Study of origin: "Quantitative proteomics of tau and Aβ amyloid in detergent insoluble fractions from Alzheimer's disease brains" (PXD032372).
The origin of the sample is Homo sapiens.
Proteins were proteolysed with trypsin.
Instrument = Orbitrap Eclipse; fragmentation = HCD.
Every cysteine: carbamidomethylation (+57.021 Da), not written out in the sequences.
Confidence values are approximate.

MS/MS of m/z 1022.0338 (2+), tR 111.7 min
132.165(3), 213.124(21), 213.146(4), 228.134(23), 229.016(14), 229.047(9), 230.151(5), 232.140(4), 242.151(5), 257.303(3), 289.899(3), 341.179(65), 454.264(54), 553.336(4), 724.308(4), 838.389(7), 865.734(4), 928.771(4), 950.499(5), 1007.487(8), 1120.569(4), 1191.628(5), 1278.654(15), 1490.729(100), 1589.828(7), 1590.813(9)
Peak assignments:
232.14	y(2) +GR
724.31	y(6)
1007.49	y(9) +GLL
1120.57	y(10) +L
1191.63	y(11) +A
1278.65	y(12) +S
1490.73	y(14) +PD
1589.83	y(15) +V
213.12	b(2) +(+42.01)-AV
341.18	b(3) +Q
454.26	b(4) +L
553.34	b(5) +V
228.13	int. VQ
242.15	int. QL
Top hit: (+42.01)-AVQLVPDSALGLLMMTEGR
Conf.: confident, 99%
Formula: C88H151N23O28S2 | Theoretical neutral mass: 2042.0540 Da | Precursor mass error: -0.5 ppm | Share of listed intensity explained: 82% | Protein: FERM domain-containing protein 4A (FRMD4A, Q9P2Q2) | Position in protein: 2-20 | Organism: Homo sapiens | Residues whose order the peaks leave open: A1-V2, P6-D7, G11-L13, M14-E17, G18-R19